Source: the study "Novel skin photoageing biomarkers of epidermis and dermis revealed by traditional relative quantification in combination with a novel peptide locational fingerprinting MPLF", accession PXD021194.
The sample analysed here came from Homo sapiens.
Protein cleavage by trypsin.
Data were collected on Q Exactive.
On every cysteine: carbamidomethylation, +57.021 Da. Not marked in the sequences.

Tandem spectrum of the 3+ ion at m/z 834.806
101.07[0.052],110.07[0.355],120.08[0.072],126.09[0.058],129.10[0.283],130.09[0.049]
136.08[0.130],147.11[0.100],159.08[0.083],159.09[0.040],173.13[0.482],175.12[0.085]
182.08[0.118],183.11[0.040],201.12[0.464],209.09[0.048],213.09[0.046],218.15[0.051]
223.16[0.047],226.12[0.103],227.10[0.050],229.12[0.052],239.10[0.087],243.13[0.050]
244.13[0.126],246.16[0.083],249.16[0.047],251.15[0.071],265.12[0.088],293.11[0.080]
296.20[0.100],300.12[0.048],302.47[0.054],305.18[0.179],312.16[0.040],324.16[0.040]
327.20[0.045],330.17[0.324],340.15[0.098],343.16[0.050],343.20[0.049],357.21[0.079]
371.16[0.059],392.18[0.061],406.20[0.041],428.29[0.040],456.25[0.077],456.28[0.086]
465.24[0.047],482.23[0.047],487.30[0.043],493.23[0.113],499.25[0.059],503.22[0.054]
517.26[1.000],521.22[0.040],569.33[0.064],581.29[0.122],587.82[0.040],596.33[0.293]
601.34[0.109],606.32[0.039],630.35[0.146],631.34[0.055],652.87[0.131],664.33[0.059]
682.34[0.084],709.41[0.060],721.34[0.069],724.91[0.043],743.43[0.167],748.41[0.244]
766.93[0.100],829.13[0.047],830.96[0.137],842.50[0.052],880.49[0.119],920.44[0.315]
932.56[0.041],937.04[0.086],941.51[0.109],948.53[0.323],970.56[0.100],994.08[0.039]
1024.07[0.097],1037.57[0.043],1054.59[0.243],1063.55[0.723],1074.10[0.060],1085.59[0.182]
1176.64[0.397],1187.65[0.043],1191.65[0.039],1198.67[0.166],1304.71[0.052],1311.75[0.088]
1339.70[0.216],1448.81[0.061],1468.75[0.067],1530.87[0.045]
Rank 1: KDIVTNNGVIHLIDQVLIPDSAK (99%)
Modified residues: none; Formula: C111H188N30O35; Explained intensity: 52%; Backbone bonds with an ion: 17 of 22; Source protein: Periostin (POSTN, Q15063); Location: 349-371
Fragment ions: {"y5": 517.26, "y2-17": 201.12, "H immonium": 110.07, "b11(2+)": 596.33, "y1-18": 129.10, "b10": 1054.59, "y10": 1085.59, "y3": 305.18, "y7": 743.43, "y11": 1198.67, "y6": 630.35, "b15(2+)": 830.96, "b12(2+)": 652.87, "b2": 244.13, "b16(2+)": 880.49, "b9": 941.51, "b2-18": 226.12, "y9": 970.56, "y1": 147.11, "b14(2+)": 766.93, "y19(2+)": 1024.07, "y12": 1311.75, "b17(2+)": 937.04, "b4": 456.28, "int SA": 159.08, "b3": 357.21, "int IDQV": 456.25, "int IH": 251.15, "y13": 1448.81, "b13(2+)": 709.41, "y5-18": 499.25, "int PDSA": 371.16, "int DI": 229.12, "Q immonium": 101.07, "y8": 842.50, "y2": 218.15, "int DQV": 343.16, "b2-17": 227.10, "y1-17": 130.09, "int PDS": 300.12, "int IH-28": 223.16, "p-17(3+)": 829.13, "int PD": 213.09, "y13(2+)": 724.91, "y22(2+)": 1187.65, "b10-17": 1037.57, "b11-17(2+)": 587.82, "a4": 428.29, "b11": 1191.65}